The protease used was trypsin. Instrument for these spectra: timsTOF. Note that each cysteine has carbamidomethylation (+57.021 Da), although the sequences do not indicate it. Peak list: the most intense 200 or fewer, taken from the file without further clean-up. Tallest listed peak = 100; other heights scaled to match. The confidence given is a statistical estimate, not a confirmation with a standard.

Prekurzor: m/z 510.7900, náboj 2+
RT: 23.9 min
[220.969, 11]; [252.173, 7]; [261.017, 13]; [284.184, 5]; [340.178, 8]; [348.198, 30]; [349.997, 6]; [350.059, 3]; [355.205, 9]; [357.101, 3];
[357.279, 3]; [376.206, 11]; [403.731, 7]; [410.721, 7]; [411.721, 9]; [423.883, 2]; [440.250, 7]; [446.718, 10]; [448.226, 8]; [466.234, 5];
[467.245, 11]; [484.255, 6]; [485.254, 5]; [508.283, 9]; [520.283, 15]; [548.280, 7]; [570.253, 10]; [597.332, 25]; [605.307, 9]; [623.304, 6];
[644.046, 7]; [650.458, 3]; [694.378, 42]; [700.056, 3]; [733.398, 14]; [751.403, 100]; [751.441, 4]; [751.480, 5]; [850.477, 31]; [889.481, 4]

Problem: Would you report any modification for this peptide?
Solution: The answer is no.

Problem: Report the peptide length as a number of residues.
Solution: Its length is 10 residues.

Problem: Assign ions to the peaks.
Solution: 355.205 y3; 484.255 y4; 597.332 y5; 694.378 y6; 751.403 y7; 376.206 y7(2+); 850.477 y8; 466.234 y4-H2O; 733.398 y7-H2O; 252.173 b3-H2O; 548.280 PLEAH internal

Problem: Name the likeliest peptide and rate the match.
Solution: GLVGPLEAHK
Certainty: 0.99

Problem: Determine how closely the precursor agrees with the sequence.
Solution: The error is -10.7 ppm, given a calculated m/z of 510.7955.

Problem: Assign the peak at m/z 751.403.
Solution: At m/z 751.403 the ion is y7, which denotes the last 7 residues (GPLEAHK), charge 1+.

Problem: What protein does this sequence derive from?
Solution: Hydroxysteroid 17-beta dehydrogenase 1 (HSD17B1, G3MXL9), residues 95 to 104; it is shared, with other genes numbering 2.